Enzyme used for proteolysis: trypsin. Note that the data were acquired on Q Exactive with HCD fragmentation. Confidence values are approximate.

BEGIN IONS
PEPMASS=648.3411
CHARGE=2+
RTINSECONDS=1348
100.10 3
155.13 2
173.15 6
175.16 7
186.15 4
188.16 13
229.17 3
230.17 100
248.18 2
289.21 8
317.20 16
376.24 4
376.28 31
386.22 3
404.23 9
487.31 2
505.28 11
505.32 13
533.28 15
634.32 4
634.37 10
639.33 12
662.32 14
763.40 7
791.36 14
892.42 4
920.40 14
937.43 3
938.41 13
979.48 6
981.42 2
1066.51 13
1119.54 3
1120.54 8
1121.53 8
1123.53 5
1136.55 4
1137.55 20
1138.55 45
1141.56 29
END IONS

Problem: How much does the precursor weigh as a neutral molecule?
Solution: Mass (neutral) 1294.668 Da, computed as (m/z − 1.00728) × 2.

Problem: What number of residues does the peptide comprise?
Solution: It has 7 residues.

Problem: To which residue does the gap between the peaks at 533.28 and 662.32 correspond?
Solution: The two peaks differ by 129.04; this matches glutamate (E), residue mass 129.04.

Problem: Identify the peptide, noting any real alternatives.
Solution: [TMT6plex]-SSEEEEK[TMT6plex] [99%]

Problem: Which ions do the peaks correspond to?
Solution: {"cleaved tag": 230.17, "y1": 376.28, "b1": 317.20, "b3": 533.28, "b4": 662.32, "b5": 791.36, "b6": 920.40, "y2": 505.32, "p-H2O++": 639.33, "a3": 505.28, "b2": 404.23, "a1": 289.21, "y4": 763.40, "y6": 979.48, "a2": 376.24, "a4": 634.32, "b2-H2O": 386.22, "y2-H2O": 487.31}

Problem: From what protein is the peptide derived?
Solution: Nucleolar and coiled-body phosphoprotein 1 (NOLC1, G1SDG8), residues 91 to 97 (shared; other genes: 4).